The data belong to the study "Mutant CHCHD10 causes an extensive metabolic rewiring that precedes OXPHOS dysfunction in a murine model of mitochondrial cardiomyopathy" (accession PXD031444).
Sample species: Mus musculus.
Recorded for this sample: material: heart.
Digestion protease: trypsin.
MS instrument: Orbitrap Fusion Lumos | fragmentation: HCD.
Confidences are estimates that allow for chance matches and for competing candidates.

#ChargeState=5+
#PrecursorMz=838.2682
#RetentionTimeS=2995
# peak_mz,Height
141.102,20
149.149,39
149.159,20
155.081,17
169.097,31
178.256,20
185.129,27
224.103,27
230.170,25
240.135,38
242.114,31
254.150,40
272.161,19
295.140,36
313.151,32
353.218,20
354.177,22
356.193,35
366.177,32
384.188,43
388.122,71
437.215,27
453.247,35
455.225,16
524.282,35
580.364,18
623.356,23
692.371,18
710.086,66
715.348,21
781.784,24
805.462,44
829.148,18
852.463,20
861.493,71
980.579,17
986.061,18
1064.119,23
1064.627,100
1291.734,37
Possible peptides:
1. LASVPAGGAVAVSAAPGSAAPAAGSAPAAAEEK[TMTpro]K[TMTpro]DEK[TMTpro] (confidence 90%)
Mods: a TMTpro tag on K33, a TMTpro tag on K34 and a TMTpro tag on K37; Elemental formula: C164[13C]21H307N43[15N]6O59; Calculated mass: 4186.3055 Da; Intensity explained: 58%; Bond coverage: 9 of 36; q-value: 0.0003; Order taken from the database: L1-A2, V4-A20, G24-A26, P27-A28, A29-D35, E36-K37
Peak identities: y2 (580.36), y9++ (980.58), y11++ (1064.63), y11+++ (710.09), y14+++ (781.78), y15+++ (805.46), y16+++ (829.15), y17++ (1291.73), y17+++ (861.49), b2 (185.13), b3 (272.16), b3-H2O (254.15), b4-H2O (353.22), PGS-H2O internal (224.10), AAP internal (240.14), PGS internal (242.11), APGS internal (313.15), PAGGA internal (354.18), PGSAA internal (384.19), PAGGAV internal (453.25), PAAGSA internal (455.23)